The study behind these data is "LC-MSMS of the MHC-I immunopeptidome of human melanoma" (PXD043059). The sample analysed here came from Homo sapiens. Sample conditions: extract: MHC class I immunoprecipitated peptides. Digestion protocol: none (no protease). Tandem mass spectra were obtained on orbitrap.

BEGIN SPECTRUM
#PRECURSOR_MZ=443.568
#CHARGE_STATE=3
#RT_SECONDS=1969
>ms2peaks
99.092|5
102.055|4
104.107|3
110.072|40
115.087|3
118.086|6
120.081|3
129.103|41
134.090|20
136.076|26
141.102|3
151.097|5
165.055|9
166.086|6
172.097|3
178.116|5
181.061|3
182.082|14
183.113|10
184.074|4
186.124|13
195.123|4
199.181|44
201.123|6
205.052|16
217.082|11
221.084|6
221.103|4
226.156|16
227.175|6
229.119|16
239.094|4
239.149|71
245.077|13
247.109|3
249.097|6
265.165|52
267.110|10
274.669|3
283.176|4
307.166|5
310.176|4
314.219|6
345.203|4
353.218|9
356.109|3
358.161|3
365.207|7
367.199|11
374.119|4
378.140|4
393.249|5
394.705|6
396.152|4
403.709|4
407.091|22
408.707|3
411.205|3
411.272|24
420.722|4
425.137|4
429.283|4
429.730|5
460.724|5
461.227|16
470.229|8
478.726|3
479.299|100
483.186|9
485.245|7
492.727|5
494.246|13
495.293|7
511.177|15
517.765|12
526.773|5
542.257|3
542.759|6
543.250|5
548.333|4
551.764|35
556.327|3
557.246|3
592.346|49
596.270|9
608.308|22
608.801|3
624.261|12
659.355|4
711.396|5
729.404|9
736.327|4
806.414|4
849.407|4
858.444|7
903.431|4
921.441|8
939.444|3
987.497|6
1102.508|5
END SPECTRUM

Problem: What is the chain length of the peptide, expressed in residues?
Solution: 11 residues in total.

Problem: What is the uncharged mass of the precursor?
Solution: 1327.682 Da [(m/z − 1.00728) × 3].

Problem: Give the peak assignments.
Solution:
| m/z | ion |
|---|---|
| 102.06 | imm E |
| 110.07 | imm H |
| 136.08 | imm Y |
| 182.08 | y1 |
| 199.18 | a2 |
| 227.18 | b2 |
| 283.18 | int(PKG) |
| 310.18 | y2 |
| 314.22 | int(KGK) |
| 356.11 | int(DEE-H2O) |
| 358.16 | int(LDE) |
| 365.21 | y6^2 |
| 367.20 | y3 |
| 374.12 | int(DEE) |
| 378.14 | int(EEH-H2O) |
| 396.15 | int(EEH) |
| 411.27 | int(PKGK) |
| 420.72 | y7-H2O^2 |
| 429.73 | y7^2 |
| 485.25 | y8-H2O^2 |
| 494.25 | y8^2 |
| 495.29 | y4 |
| 511.18 | int(DEEH) |
| 542.76 | y9-H2O^2 |
| 543.25 | y9-NH3^2 |
| 551.76 | y9^2 |
| 592.35 | y5 |
| 608.31 | y10^2 |
| 729.40 | y6 |
| 858.44 | y7 |
| 987.50 | y8 |
| 1102.51 | y9 |

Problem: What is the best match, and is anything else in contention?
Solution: ILDEEHPKGKY
How sure: 0.99